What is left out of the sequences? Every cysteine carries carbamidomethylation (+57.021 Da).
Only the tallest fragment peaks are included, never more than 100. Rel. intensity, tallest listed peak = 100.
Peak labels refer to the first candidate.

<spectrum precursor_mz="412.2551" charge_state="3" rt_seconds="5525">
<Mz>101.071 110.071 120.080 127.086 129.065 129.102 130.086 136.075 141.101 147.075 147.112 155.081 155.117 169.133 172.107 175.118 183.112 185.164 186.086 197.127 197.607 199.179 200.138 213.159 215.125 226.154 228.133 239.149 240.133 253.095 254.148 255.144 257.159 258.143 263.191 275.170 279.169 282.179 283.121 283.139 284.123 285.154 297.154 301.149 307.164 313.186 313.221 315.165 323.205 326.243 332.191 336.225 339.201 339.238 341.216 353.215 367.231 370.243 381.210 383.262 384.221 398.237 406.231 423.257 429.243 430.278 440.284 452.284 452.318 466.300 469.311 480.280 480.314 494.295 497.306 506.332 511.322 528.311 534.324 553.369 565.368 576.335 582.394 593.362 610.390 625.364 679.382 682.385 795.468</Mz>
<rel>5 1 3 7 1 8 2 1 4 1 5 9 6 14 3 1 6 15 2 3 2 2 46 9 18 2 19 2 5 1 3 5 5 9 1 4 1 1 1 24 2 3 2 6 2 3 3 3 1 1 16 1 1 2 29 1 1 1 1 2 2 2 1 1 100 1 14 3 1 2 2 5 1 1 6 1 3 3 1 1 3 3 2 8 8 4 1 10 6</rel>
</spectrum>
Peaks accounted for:
| m/z | ion |
|---|---|
| 147.112 | y(1) +K |
| 275.170 | y(2) +Q |
| 332.191 | y(3) +G |
| 429.243 | y(4) +P |
| 215.125 | y(4)^2 |
| 528.311 | y(5) +V |
| 625.364 | y(6) +P |
| 313.186 | y(6)^2 |
| 682.385 | y(7) +G |
| 795.468 | y(8) +I |
| 398.237 | y(8)^2 |
| 228.133 | b(2) +NI |
| 341.216 | b(3) +L |
| 440.284 | b(4) +V |
| 553.369 | b(5) +I |
| 610.390 | b(6) +G |
| 129.102 | y(1)-H2O |
| 130.086 | y(1)-NH3 |
| 257.159 | y(2)-H2O |
| 258.143 | y(2)-NH3 |
| 315.165 | y(3)-NH3 |
| 323.205 | b(3)-H2O |
| 423.257 | b(4)-NH3 |
| 593.362 | b(6)-NH3 |
| 200.138 | a(2) |
| 313.221 | a(3) |
| 582.394 | a(6) |
| 127.086 | int(GP-CO) |
| 155.081 | int(GP) |
| 169.133 | int(PV-CO) |
| 185.164 | int(LV-CO) |
| 186.086 | int(GQ) |
| 197.127 | int(PV) |
| 213.159 | int(LV) |
| 254.148 | int(GPV) |
| 283.139 | int(PGQ) |
| 326.243 | int(ILV) |
| 367.231 | int(VIGP) |
| 383.262 | int(LVIG) |
| 101.071 | Q immonium |
Rank 1: NILVIGPVPGQK
Estimated probability: 99%
Other possibilities: none found
Theoretical neutral mass: 1233.7445 Da; Precursor mass error: -0.8 ppm; Backbone bonds with an ion: 10 of 11; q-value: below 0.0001; Observed mass: 1233.743 Da; Stretches of unproven order: N1-I2

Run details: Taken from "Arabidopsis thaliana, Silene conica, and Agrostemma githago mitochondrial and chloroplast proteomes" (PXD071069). The sample was digested using trypsin. Instrument used: Q Exactive HF. Fragmentation used: HCD.